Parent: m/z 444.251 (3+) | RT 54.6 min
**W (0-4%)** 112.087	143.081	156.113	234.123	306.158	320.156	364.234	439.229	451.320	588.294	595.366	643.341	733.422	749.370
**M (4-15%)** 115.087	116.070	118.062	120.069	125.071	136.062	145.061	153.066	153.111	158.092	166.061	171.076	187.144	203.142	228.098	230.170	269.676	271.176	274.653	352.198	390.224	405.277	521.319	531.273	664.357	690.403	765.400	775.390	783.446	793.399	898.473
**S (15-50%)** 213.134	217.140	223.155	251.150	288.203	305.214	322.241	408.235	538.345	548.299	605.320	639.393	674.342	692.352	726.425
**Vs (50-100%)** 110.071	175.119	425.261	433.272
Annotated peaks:
110.071,imm. H
112.087,imm. R-NH3
145.061,int(GS)
158.092,y1-NH3
175.119,y1
213.134,y3²⁺
223.155,int(IH-CO)
251.150,int(IH)
269.676,y4²⁺
271.176,y2-NH3
288.203,y2
305.214,whole tag
352.198,int(TIH)
364.234,int(IHI)
405.277,a1
408.235,y3-NH3
425.261,y3
433.272,b1
439.229,int(STIH)
521.319,y4-NH3
531.273,b2-NH3
538.345,y4
548.299,b2
588.294,b3-NH3
605.320,b3
639.393,y5
664.357,a4
674.342,b4-H2O
692.352,b4
726.425,y6
765.400,a5
775.390,b5-H2O
783.446,y7
793.399,b5
898.473,y8
Sequence: (+304.21)-QDGSTIHIR
How sure: very high
Molecular formula: C50[13C]7H96N16[15N]2O18
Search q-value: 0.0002
Observed mass: 1329.731 Da
Order not fixed by the main ion series: none

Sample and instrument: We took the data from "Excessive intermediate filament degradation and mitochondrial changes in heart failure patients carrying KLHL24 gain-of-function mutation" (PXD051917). The sample was taken from Homo sapiens. The proteins underwent trypsin digestion. MS2 spectra: HCD, acquired on Orbitrap Exploris 480.